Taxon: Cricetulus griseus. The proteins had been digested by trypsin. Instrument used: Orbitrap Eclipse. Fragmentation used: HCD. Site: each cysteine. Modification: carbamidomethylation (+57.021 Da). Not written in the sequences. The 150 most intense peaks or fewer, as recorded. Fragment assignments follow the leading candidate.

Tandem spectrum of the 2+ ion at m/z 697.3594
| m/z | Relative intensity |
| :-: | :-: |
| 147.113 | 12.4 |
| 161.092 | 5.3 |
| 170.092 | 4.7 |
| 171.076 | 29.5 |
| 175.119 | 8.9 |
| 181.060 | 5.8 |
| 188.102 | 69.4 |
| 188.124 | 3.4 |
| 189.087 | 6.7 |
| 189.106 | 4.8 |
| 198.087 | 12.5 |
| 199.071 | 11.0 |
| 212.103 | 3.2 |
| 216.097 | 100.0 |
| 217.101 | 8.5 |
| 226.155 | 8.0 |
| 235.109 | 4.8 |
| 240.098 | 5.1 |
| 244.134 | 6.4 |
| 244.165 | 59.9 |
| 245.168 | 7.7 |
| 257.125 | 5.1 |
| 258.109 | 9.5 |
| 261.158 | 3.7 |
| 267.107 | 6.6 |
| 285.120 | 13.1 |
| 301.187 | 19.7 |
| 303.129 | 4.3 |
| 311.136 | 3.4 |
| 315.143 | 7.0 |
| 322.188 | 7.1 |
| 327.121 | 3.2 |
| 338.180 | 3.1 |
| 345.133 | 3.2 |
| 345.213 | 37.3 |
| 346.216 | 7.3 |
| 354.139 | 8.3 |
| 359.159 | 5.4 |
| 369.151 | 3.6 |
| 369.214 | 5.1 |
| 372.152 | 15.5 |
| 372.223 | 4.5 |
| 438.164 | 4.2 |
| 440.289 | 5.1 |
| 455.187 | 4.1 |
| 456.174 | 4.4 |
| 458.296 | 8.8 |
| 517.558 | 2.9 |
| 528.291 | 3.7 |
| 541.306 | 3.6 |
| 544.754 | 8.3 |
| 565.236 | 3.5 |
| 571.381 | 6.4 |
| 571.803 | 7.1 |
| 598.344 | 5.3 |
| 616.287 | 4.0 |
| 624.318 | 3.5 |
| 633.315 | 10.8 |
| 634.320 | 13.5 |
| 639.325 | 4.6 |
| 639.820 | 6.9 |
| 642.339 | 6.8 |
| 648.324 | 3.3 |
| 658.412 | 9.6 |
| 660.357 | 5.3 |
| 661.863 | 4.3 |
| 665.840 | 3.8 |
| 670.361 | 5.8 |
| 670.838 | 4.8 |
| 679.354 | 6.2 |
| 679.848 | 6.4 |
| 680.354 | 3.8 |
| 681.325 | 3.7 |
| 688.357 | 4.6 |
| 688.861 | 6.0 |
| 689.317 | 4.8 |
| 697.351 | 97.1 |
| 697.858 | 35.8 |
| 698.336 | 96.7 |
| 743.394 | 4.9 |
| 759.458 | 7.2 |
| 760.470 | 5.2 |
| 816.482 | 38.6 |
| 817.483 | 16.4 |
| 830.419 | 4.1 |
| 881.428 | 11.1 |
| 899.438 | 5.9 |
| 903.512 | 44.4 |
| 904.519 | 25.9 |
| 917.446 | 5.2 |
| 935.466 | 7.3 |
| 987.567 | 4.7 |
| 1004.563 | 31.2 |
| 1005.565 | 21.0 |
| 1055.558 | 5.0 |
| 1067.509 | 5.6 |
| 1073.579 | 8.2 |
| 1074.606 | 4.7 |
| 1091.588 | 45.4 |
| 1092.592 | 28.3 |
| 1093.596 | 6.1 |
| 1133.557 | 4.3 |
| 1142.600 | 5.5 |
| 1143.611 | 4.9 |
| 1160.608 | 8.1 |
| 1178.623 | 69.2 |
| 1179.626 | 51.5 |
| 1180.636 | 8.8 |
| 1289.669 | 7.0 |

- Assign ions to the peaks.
  b2 at 216.097 | a2 at 188.102 | y12 at 1178.623 | y2 at 244.165 | y12 iso1 at 1179.626 | y11 at 1091.588 | y9 at 903.512 | y8 at 816.482 | y3 at 345.213 | y10 at 1004.563 | int(TS-H2O) at 171.076 | y11 iso1 at 1092.592 | y9 iso1 at 904.519 | y10 iso1 at 1005.565 | y8 iso1 at 817.483 | b4-H2O at 372.152 | b3-H2O at 285.120 | b2-H2O at 198.087 | y1 at 147.113 | b2-NH3 at 199.071 | y6 at 658.412 | y4 at 458.296 | y12 iso2 at 1180.636 | b2 iso1 at 217.101 | y11-H2O at 1073.579 | y12-H2O at 1160.608 | y2-H2O at 226.155 | y2 iso1 at 245.168 | y3 iso1 at 346.216 | y7 at 759.458 | int(TS) at 189.087 | y5 at 571.381 | y11 iso2 at 1093.596 | prec-H2O^2 iso1 at 688.861 | int(TS-CO) at 161.092 | y4-H2O at 440.289 | a2 iso1 at 189.106 | prec-H2O^2 at 688.357 | b3 at 303.129

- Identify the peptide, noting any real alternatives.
  NTSSTSGTSLLTPK
ID confidence: high